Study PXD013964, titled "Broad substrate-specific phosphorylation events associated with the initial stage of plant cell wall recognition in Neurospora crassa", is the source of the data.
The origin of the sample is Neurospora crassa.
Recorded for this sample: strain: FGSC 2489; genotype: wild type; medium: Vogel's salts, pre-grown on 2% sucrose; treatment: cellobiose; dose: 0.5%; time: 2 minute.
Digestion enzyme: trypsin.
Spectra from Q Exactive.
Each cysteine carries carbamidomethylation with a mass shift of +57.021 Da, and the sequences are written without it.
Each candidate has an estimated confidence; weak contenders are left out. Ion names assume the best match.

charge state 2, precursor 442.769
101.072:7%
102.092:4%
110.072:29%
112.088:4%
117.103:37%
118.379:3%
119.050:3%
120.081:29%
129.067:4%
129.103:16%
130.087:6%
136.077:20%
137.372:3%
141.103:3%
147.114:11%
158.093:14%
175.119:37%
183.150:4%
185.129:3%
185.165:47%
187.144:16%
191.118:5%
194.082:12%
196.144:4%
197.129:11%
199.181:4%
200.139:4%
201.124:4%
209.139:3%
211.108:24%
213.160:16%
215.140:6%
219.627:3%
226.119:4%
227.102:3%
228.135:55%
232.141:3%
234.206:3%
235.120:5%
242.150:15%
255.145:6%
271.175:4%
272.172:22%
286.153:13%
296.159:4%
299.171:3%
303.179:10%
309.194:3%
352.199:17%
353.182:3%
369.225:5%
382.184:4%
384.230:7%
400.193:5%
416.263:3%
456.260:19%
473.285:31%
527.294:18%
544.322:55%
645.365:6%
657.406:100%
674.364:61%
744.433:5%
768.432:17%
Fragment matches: y1 +R at 175.119, y3 +GA at 303.179, y4 +L at 416.263, y5 +G at 473.285, y6 +A at 544.322, y7 +L at 657.406, b2 +VQ at 228.135, y1-NH3 at 158.093, y3-NH3 at 286.153, y5-NH3 at 456.260, y6-NH3 at 527.294, y8-NH3 at 768.432, b2-NH3 at 211.108, a2 at 200.139, internal-AG at 129.067, internal-LA at 185.129, internal-QL at 242.150, internal-AGLG at 299.171, imm(Q) at 101.072, imm(R-NH3) at 112.088
Putative peptide: VQLAGLGAR (0.99)
Bonds covered: 6 of 8 | Precursor neutral mass: 883.523 Da | Order not fixed by the main ion series: V1-Q2, G7-A8